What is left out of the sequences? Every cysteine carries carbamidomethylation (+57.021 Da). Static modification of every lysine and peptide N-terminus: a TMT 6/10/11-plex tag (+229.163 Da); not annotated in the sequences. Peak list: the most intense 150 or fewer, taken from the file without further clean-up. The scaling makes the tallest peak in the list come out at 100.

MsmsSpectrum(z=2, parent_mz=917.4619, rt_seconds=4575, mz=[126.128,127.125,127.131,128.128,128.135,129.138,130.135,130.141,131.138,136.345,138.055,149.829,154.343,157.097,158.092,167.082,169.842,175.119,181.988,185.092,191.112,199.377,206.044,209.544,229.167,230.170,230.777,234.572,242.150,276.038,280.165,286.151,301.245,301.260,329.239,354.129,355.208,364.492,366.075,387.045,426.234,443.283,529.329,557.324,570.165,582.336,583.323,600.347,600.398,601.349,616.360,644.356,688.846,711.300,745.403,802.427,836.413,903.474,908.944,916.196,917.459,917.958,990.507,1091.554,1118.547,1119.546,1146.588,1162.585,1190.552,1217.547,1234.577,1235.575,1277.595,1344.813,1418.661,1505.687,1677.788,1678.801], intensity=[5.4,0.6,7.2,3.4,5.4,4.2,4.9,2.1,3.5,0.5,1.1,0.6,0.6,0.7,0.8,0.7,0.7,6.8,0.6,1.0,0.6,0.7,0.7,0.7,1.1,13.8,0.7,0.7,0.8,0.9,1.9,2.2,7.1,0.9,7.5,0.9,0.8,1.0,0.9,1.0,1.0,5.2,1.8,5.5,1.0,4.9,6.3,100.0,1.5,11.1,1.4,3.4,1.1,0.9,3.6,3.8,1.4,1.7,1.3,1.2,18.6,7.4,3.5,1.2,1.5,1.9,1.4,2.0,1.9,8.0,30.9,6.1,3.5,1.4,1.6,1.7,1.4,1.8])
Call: VNNSTGTSEDPSLQR - 99%
Mods: only the fixed ones
Error: +1.4 ppm
Taxon: Homo sapiens
Precursor neutral mass: 1832.909 Da
Stretches of unproven order: P11-S12, L13-Q14
Identified fragments:
175.119  y1
600.347  y5
1277.595  y12
1505.687  y14
329.239  b1
443.283  b2
557.324  b3
644.356  b4
745.403  b5
802.427  b6
903.474  b7
990.507  b8
1119.546  b9
1234.577  b10
1418.661  b12
158.092  y1-NH3
286.151  y2-NH3
582.336  y5-H2O
583.323  y5-NH3
1217.547  b10-NH3
301.245  a1
529.329  a3
616.360  a4
1091.554  a9
908.944  prec-NH3^2+
917.459  prec^2+
157.097  internal PS-CO
167.082  internal PS-H2O
185.092  internal PS
242.150  internal LQ
426.234  internal PSLQ
230.170  whole tag
126.128  reporter
127.125  reporter
127.131  reporter
128.128  reporter
128.135  reporter
129.138  reporter
130.135  reporter
130.141  reporter
131.138  reporter
601.349  y5 isotope
917.958  prec^2+ isotope
1235.575  b10 isotope

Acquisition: Source organism: Homo sapiens. Sample conditions: material: lung tissue; clinical group: never-smoker lung adenocarcinoma without EGFR or ALK alteration; extract: tryptic peptides, high-pH reversed-phase fraction, global proteome; fraction: 12. Proteins were cut into peptides with trypsin. Acquired on Q Exactive with HCD.